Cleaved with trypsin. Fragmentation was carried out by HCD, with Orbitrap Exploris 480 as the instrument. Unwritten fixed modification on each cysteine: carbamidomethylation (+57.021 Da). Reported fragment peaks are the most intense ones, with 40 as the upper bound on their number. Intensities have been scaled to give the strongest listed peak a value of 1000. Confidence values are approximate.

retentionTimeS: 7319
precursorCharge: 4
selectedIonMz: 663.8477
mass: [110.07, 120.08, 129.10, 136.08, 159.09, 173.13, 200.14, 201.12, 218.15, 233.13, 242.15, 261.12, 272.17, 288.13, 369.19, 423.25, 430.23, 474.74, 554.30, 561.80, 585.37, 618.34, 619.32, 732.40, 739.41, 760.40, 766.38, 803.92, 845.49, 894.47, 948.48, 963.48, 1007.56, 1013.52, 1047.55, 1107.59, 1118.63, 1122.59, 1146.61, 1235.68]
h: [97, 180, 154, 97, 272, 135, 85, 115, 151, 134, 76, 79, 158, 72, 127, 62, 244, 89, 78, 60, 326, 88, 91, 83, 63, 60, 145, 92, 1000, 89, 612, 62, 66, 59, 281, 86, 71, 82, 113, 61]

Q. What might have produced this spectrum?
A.
* VTWIQVSTMEELLDLKAQHPDAK	confident, 99%

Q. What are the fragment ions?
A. 110.07: imm(H) | 129.10: y1-H2O | 159.09: imm(W) | 173.13: a2 | 200.14: y2-H2O | 201.12: b2 | 218.15: y2 | 369.19: b3-H2O | 430.23: y4 | 561.80: y10++ | 618.34: y11++ | 739.41: y13++ | 766.38: y7 | 803.92: y14++ | 894.47: y8 | 963.48: y17++ | 1007.56: y9 | 1122.59: y10 | 1235.68: y11

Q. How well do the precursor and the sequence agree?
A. Since the calculated m/z is 663.8480, the error works out to -0.4 ppm.